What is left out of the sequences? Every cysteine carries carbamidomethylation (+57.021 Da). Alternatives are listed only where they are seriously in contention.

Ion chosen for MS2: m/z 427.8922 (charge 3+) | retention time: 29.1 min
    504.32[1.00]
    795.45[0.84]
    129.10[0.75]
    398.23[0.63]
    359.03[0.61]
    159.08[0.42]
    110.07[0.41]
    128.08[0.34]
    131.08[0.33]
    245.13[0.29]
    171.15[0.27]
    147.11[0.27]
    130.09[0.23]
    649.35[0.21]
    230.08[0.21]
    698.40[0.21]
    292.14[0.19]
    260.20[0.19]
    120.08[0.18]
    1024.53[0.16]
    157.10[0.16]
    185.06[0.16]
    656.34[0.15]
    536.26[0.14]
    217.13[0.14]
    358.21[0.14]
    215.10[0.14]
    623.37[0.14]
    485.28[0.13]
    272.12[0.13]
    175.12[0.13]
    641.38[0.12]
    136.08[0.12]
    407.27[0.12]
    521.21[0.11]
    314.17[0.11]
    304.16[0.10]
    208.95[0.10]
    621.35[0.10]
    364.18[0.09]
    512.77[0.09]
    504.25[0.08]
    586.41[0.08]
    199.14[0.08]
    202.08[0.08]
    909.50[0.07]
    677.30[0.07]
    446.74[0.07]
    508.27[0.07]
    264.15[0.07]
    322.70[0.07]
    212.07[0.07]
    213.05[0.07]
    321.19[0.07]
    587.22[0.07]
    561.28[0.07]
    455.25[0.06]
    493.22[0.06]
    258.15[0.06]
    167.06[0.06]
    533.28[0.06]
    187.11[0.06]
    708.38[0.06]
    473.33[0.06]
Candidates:
1) TGVDNPGHPFIK (99%)
Modifications: none
Monoisotopic mass: 1280.6513 Da
Precursor mass error: +2.7 ppm
Bonds covered: 10 of 11
Peaks accounted for: {"147.11": "y1", "260.20": "y2", "407.27": "y3", "504.32": "y4", "641.38": "y5", "321.19": "y5(2+)", "698.40": "y6", "795.45": "y7", "398.23": "y7(2+)", "909.50": "y8", "455.25": "y8(2+)", "1024.53": "y9", "512.77": "y9(2+)", "159.08": "b2", "258.15": "b3", "129.10": "y1-18", "130.09": "y1-17", "446.74": "y8-17(2+)", "504.25": "y9-17(2+)", "131.08": "a2", "157.10": "internal-GV", "187.11": "internal-VD-28", "202.08": "internal-DN-28", "215.10": "internal-VD", "217.13": "internal-PF-28", "230.08": "internal-DN", "245.13": "internal-PF", "272.12": "internal-GVD", "292.14": "internal-PGH", "358.21": "internal-PFI", "536.26": "internal-PGHPF", "649.35": "internal-PGHPFI", "110.07": "immonium H", "120.08": "immonium F"}

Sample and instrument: Origin (species): Homo sapiens. Tandem mass spectra were obtained by HCD.